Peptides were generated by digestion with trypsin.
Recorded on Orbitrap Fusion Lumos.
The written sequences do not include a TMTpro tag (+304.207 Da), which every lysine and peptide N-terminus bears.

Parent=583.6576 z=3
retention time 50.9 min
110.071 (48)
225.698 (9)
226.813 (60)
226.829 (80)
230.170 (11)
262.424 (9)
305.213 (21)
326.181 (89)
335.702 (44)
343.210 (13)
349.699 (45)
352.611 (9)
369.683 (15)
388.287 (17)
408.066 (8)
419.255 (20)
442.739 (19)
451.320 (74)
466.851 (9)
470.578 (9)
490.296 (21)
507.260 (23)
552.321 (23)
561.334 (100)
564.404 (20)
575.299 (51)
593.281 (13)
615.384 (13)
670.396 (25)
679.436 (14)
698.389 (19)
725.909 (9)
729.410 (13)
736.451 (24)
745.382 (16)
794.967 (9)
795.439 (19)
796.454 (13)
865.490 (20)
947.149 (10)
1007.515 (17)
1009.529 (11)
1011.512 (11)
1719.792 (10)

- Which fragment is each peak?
  110.071 [immonium H], 305.213 [cleaved tag], 349.699 [b4^2+], 442.739 [b5^2+], 451.320 [y1], 490.296 [b2], 507.260 [b6^2+], 561.334 [b3], 564.404 [y2], 593.281 [b8^2+], 670.396 [a4], 679.436 [y3], 698.389 [b4], 736.451 [y4], 865.490 [y5]

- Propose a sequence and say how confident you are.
  GQAHWEGDIK (99%)

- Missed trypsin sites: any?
  Count: 0.